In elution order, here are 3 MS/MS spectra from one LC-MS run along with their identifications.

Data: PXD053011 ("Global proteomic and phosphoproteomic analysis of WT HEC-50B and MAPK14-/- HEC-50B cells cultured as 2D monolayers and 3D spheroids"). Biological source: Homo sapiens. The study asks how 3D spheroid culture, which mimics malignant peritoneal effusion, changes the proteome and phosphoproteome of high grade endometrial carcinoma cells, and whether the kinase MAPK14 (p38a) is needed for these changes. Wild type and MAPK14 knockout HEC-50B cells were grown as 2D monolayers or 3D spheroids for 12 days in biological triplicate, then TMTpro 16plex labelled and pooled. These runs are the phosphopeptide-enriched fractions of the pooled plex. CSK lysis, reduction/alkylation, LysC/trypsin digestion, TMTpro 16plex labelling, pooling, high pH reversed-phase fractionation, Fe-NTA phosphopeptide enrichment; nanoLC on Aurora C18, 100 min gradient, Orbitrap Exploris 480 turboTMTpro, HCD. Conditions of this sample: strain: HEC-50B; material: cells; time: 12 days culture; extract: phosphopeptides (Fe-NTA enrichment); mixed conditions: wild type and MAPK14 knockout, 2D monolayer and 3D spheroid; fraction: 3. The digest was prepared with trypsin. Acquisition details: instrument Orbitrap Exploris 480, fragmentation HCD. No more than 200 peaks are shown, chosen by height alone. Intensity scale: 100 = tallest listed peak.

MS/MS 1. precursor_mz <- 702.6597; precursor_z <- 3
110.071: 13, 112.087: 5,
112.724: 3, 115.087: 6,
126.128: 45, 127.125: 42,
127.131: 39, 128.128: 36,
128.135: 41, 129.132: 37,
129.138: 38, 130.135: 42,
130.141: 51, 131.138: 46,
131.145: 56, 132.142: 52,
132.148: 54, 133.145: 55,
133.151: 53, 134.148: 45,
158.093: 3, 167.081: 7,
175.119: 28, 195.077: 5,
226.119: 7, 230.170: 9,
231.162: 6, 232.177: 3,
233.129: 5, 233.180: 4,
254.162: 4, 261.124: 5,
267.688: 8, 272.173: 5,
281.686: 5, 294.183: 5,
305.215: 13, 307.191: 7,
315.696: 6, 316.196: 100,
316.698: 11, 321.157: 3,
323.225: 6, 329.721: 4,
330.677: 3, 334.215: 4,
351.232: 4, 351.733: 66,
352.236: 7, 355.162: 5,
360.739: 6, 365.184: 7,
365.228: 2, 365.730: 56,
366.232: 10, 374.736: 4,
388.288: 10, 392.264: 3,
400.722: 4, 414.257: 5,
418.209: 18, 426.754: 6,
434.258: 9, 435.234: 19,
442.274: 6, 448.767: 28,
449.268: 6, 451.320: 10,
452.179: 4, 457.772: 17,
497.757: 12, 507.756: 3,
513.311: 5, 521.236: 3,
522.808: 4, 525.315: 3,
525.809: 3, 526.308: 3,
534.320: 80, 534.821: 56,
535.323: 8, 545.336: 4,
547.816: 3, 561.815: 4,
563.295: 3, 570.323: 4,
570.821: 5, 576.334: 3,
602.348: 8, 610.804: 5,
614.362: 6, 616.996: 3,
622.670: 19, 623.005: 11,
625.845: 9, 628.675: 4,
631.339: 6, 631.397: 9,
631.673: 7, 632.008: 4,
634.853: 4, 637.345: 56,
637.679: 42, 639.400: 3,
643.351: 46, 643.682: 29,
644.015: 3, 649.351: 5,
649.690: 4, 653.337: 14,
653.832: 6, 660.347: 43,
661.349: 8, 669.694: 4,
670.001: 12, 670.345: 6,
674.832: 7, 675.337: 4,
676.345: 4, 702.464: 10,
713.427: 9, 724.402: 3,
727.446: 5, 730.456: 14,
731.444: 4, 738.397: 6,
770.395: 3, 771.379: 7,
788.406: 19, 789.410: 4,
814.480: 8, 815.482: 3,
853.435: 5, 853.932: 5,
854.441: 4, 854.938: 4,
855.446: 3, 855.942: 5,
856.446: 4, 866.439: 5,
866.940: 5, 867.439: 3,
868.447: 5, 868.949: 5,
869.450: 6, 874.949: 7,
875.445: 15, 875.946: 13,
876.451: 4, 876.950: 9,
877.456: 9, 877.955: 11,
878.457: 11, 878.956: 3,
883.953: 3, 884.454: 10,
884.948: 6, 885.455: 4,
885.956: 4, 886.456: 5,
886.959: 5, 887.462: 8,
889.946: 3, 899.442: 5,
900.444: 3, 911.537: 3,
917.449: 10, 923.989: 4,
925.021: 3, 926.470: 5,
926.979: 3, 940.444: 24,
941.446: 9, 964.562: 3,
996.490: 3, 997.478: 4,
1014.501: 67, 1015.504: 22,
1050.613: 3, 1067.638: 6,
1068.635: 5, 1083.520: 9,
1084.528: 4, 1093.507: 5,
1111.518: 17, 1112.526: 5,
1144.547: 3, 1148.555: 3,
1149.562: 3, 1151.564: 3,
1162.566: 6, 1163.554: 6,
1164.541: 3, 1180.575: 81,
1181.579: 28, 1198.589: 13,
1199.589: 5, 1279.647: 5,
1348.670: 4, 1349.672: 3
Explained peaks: {"175.119": "y1 +R", "435.234": "y3 +PY", "563.295": "y4 +Q", "660.347": "y5 +P", "330.677": "y5^2+", "788.406": "y6 +Q", "917.449": "y7 +E", "1014.501": "y8 +P", "507.756": "y8^2+", "231.162": "b1^2+ +(+304.21)-R", "281.686": "b2^2+ +T", "365.184": "b3^2+ +S(+79.97)", "158.093": "y1-NH3", "321.157": "y2-NH3", "418.209": "y3-NH3", "771.379": "y6-NH3", "899.442": "y7-H2O", "996.490": "y8-H2O", "997.478": "y8-NH3", "1083.520": "y9-H3PO4", "1180.575": "y10-H3PO4", "1279.647": "y11-H3PO4", "545.336": "b2-NH3", "316.196": "b3-H3PO4^2+", "730.456": "b4-H3PO4", "365.730": "b4-H3PO4^2+", "414.257": "b5-H3PO4^2+", "497.757": "b6-H3PO4^2+", "610.804": "b8-H3PO4^2+", "1348.670": "b9-H3PO4", "674.832": "b9-H3PO4^2+", "670.001": "prec-H3PO4^3+", "226.119": "QP internal", "233.129": "PY-CO internal", "261.124": "PY internal", "355.162": "PEQ internal", "112.087": "imm. R-NH3", "305.215": "whole tag", "126.128": "reporter", "127.125": "reporter", "127.131": "reporter", "128.128": "reporter", "128.135": "reporter", "129.132": "reporter", "129.138": "reporter", "130.135": "reporter", "130.141": "reporter", "131.138": "reporter", "131.145": "reporter", "132.142": "reporter", "132.148": "reporter", "133.145": "reporter", "133.151": "reporter", "134.148": "reporter", "316.698": "b3-H3PO4^2+ 13C", "366.232": "b4-H3PO4^2+ 13C", "661.349": "y5 13C", "675.337": "b9-H3PO4^2+ 13C", "789.410": "y6 13C", "900.444": "y7-H2O 13C", "1015.504": "y8 13C", "1084.528": "y9-H3PO4 13C", "1181.579": "y10-H3PO4 13C", "1349.672": "b9-H3PO4 13C"}
Best hit: (+304.21)-RTS(+79.97)VPS(+79.97)PEQPQPYR
P(correct): 90%
Could also be: none found
Modified residues: a TMTpro tag on the N-terminus, phosphorylation on S3 and phosphorylation on S6
Species: Homo sapiens

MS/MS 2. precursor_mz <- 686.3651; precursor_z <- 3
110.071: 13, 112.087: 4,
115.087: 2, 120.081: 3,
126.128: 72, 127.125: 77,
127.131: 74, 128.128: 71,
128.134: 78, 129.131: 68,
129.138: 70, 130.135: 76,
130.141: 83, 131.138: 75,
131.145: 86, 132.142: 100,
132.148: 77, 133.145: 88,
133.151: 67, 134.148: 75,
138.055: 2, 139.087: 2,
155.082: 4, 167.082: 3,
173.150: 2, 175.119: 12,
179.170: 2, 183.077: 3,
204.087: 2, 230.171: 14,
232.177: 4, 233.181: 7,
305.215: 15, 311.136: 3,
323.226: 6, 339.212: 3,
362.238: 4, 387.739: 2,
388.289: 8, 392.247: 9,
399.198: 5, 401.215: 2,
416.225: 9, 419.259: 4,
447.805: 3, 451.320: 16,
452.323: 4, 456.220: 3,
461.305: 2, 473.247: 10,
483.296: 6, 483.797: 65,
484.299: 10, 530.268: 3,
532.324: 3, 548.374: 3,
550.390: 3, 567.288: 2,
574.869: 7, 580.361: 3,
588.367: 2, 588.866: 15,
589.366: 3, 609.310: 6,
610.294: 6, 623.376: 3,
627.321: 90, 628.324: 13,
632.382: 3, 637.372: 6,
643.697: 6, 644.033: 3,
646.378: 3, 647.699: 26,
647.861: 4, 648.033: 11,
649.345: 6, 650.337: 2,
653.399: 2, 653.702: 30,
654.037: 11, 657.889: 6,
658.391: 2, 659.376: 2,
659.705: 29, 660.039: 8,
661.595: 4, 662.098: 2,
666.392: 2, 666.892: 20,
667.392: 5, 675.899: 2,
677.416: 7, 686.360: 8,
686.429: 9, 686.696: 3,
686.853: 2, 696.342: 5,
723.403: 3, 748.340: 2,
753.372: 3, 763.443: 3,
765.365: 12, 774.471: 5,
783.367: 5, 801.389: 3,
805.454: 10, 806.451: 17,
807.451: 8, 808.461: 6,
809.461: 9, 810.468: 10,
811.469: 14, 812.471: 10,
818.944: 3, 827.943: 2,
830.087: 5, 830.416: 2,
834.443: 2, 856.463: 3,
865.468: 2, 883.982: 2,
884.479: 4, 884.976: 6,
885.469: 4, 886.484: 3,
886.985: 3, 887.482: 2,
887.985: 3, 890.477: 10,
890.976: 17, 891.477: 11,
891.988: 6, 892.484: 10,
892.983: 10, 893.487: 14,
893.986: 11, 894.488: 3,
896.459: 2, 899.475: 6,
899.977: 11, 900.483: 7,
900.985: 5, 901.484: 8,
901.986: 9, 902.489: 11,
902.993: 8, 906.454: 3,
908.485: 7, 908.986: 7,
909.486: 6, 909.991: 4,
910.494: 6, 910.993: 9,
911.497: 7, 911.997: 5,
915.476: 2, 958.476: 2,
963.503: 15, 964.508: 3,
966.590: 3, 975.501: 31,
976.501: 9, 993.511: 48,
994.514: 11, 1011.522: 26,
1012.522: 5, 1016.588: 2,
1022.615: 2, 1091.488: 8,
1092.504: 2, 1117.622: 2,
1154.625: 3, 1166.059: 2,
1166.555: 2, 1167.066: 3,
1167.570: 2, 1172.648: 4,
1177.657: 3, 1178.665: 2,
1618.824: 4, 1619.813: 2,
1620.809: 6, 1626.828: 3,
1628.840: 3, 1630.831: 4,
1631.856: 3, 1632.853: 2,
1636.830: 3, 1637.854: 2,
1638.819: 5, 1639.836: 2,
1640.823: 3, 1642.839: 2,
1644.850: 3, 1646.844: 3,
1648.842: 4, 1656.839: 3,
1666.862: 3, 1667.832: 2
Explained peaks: {"175.119": "y1 +R", "416.225": "y4 +PGS", "473.247": "y5 +G", "530.268": "y6 +G", "627.321": "y7 +P", "1091.488": "y11", "1638.819": "y13 +K(+304.21)D", "362.238": "b1 +(+304.21)-G", "419.259": "b2 +G", "966.590": "b4 +K(+304.21)D", "483.797": "b4^2+", "532.324": "b5^2+ +P", "588.866": "b6^2+ +L", "632.382": "b7^2+ +S", "399.198": "y4-NH3", "456.220": "y5-NH3", "609.310": "y7-H2O", "610.294": "y7-NH3", "696.342": "y8-H3PO4", "896.459": "y10-H3PO4", "993.511": "y11-H3PO4", "1620.809": "y13-H2O", "623.376": "b7-H2O^2+", "666.892": "b8-H3PO4^2+", "653.702": "prec-H3PO4^3+", "686.360": "prec^3+", "112.087": "imm. R-NH3", "305.215": "whole tag", "126.128": "reporter", "127.125": "reporter", "127.131": "reporter", "128.128": "reporter", "128.134": "reporter", "129.131": "reporter", "129.138": "reporter", "130.135": "reporter", "130.141": "reporter", "131.138": "reporter", "131.145": "reporter", "132.142": "reporter", "132.148": "reporter", "133.145": "reporter", "133.151": "reporter", "134.148": "reporter", "484.299": "b4^2+ 13C", "589.366": "b6^2+ 13C", "628.324": "y7 13C", "654.037": "prec-H3PO4^3+ 13C", "667.392": "b8-H3PO4^2+ 13C", "686.696": "prec^3+ 13C", "994.514": "y11-H3PO4 13C", "1639.836": "y13 13C"}
Best hit: (+304.21)-GGK(+304.21)DPLSS(+79.97)PGGPGSR
P(correct): 90%
Could also be: none found
Modified residues: a TMTpro tag on the N-terminus, a TMTpro tag on K3 and phosphorylation on S8
Species: Homo sapiens

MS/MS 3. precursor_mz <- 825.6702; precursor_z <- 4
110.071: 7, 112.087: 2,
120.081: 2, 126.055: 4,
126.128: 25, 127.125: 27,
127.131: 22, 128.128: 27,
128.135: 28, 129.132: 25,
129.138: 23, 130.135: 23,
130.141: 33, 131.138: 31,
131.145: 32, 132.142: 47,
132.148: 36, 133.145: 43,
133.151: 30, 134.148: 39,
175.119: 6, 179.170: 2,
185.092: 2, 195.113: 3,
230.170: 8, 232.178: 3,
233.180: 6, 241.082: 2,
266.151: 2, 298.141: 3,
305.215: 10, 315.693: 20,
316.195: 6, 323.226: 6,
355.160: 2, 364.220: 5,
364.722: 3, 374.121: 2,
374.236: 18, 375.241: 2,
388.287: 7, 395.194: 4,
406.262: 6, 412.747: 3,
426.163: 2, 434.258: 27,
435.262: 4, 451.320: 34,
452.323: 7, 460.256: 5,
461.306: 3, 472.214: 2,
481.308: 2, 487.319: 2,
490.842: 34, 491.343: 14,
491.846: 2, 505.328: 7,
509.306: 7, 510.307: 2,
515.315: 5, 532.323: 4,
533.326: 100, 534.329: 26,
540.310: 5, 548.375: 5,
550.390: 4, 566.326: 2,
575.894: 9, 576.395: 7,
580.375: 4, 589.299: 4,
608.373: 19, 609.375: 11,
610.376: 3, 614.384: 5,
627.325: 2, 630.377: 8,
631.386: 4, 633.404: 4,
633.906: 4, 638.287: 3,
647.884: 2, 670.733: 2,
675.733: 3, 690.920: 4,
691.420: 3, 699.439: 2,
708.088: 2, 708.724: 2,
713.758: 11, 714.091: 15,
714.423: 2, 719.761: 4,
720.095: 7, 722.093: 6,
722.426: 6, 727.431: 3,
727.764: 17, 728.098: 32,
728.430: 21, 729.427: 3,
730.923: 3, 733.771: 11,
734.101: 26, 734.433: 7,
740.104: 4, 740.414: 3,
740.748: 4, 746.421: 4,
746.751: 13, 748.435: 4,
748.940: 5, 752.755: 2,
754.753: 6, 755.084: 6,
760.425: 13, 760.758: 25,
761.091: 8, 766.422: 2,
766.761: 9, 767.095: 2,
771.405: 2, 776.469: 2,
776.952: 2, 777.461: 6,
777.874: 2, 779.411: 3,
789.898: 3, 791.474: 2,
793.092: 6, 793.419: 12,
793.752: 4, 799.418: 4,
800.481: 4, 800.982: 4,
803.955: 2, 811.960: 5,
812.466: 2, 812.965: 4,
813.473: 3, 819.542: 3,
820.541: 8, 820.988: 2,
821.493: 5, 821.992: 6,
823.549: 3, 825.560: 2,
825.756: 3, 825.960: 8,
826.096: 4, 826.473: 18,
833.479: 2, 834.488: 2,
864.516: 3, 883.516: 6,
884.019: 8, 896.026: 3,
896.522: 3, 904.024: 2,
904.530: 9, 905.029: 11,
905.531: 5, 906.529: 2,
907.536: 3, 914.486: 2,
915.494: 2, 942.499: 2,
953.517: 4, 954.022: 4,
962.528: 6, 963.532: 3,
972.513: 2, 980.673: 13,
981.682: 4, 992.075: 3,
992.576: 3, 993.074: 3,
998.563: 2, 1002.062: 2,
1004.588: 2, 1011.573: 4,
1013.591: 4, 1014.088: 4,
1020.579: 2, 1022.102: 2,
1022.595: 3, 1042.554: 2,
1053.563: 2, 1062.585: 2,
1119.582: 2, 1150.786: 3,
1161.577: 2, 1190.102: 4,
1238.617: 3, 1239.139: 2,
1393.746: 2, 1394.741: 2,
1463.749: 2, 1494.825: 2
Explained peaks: {"451.320": "y1 +K(+304.21)", "980.673": "y3 +PK(+304.21)", "490.842": "y3^2+", "1150.786": "y5 +GL", "575.894": "y5^2+", "633.404": "y6^2+ +D", "690.920": "y7^2+ +D", "748.435": "y8^2+ +D", "434.258": "b1 +(+304.21)-E", "533.326": "b2 +V", "630.377": "b3 +P", "727.431": "b4 +P", "803.955": "y9-H2O^2+", "515.315": "b2-H2O", "406.262": "a1", "505.328": "a2", "699.439": "a4", "266.151": "PPA internal", "298.141": "PAE internal", "374.121": "EED internal", "395.194": "PPAE internal", "460.256": "PPPPA internal", "589.299": "PPPPAE internal", "305.215": "whole tag", "126.128": "reporter", "127.125": "reporter", "127.131": "reporter", "128.128": "reporter", "128.135": "reporter", "129.132": "reporter", "129.138": "reporter", "130.135": "reporter", "130.141": "reporter", "131.138": "reporter", "131.145": "reporter", "132.142": "reporter", "132.148": "reporter", "133.145": "reporter", "133.151": "reporter", "134.148": "reporter", "435.262": "b1 13C", "452.323": "y1 13C", "491.343": "y3^2+ 13C", "491.846": "y3^2+ 13C2", "534.329": "b2 13C", "576.395": "y5^2+ 13C", "631.386": "b3 13C", "633.906": "y6^2+ 13C", "691.420": "y7^2+ 13C", "748.940": "y8^2+ 13C", "981.682": "y3 13C"}
Best hit: (+304.21)-EVPPPPAEES(+79.97)EEEDDDGLPK(+304.21)K(+304.21)
P(correct): 99%
Could also be: none found
Modified residues: a TMTpro tag on the N-terminus, phosphorylation on S10, a TMTpro tag on K20 and a TMTpro tag on K21
Species: Homo sapiens